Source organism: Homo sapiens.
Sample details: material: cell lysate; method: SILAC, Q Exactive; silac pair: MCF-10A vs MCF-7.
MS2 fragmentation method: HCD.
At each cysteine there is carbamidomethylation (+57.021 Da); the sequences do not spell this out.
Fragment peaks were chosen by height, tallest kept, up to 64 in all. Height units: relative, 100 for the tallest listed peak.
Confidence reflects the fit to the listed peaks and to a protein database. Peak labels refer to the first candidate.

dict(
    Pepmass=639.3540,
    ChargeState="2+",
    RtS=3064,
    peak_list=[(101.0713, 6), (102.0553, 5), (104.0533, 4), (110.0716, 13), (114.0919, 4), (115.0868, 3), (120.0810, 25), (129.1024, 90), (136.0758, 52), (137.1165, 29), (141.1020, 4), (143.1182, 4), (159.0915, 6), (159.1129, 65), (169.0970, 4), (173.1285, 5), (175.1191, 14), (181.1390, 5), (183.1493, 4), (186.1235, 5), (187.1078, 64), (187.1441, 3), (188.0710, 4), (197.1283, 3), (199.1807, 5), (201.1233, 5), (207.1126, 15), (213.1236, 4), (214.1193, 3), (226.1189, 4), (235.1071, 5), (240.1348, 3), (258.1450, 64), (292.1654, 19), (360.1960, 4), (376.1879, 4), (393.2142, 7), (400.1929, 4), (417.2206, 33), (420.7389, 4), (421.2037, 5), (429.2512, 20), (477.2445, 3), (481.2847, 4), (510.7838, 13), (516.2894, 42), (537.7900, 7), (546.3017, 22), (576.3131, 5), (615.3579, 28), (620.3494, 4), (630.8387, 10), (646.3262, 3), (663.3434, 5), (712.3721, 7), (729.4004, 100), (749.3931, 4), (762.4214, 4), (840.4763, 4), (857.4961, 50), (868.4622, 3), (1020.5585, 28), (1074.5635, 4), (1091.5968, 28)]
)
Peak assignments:
y(1)	175.12
y(3)	360.20
y(4)	417.22
y(5)	516.29
y(6)	615.36
y(7)	729.40
y(8)	857.50
y(8)^2	429.25
y(9)	1020.56
y(9)^2	510.78
y(10)	1091.60
y(10)^2	546.30
b(2)	187.11
b(3)	258.15
b(4)	421.20
b(6)	663.34
b(7)	762.42
y(4)-NH3	400.19
y(7)-NH3	712.37
y(8)-NH3	840.48
y(8)-NH3^2	420.74
y(10)-NH3	1074.56
y(10)-NH3^2	537.79
b(2)-H2O	169.10
b(3)-H2O	240.13
b(6)-NH3	646.33
a(2)	159.11
a(4)	393.21
parent-NH3^2	630.84
internal-NV-CO	186.12
internal-AY-CO	207.11
internal-NV	214.12
internal-AY	235.11
internal-YK	292.17
internal-AYKN	477.24
imm(Q)	101.07
imm(Y)	136.08
Top candidate: SVAYKNVVGGQR
Conf.: very strong, 99%
Molecular formula: C55H92N18O17
Explained intensity: 75%
Cleavages seen: 9 of 11
Protein match: 14-3-3 protein sigma (SFN, P31947)
Location: 45-56
Taxon: Homo sapiens
Measured neutral mass: 1276.693 Da